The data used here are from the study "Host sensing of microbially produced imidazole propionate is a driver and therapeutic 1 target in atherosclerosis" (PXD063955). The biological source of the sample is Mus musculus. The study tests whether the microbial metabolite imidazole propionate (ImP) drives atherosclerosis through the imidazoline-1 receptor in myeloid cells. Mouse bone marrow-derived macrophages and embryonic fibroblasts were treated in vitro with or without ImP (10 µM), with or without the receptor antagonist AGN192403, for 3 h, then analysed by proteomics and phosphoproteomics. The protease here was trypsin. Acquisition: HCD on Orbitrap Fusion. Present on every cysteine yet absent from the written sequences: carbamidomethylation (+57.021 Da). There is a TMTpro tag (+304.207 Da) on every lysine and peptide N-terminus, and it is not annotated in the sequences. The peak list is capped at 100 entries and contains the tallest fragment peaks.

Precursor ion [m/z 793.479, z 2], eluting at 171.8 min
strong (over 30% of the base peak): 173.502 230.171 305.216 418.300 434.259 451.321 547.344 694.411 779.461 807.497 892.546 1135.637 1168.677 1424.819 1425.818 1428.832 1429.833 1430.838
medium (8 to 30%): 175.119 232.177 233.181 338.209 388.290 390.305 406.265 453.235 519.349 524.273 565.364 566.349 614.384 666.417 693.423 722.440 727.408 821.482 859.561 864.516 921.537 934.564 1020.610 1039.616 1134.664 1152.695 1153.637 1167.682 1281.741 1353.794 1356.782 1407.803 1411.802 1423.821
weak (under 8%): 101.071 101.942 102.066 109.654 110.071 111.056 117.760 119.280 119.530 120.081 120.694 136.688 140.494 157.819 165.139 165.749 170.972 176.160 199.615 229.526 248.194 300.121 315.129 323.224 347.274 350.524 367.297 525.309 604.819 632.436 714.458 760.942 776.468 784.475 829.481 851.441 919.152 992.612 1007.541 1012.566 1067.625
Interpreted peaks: y1 at 451.321 | y2 at 566.349 | y4 at 722.440 | y5 at 779.461 | y6 at 892.546 | y7 at 1039.616 | y8 at 1152.695 | b1 at 434.259 | b2 at 547.344 | b3 at 694.411 | b4 at 807.497 | b5 at 864.516 | b6 at 921.537 | b7 at 1020.610 | b8 at 1135.637 | a1 at 406.265 | a2 at 519.349 | a3 at 666.417 | a7 at 992.612 | precursor-H2O^2 at 784.475 | imm F at 120.081 | cleaved tag at 305.216
Possible identities:
#1 Q(deam)IFLGGVDK [confident, 99%]
PTMs: deamidation on Q1
Chemical formula: C61[13C]14H122N12[15N]4O20
Calculated mass: 1584.9372 Da
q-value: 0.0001
Taxon: Mus musculus
Residues whose order the peaks leave open: none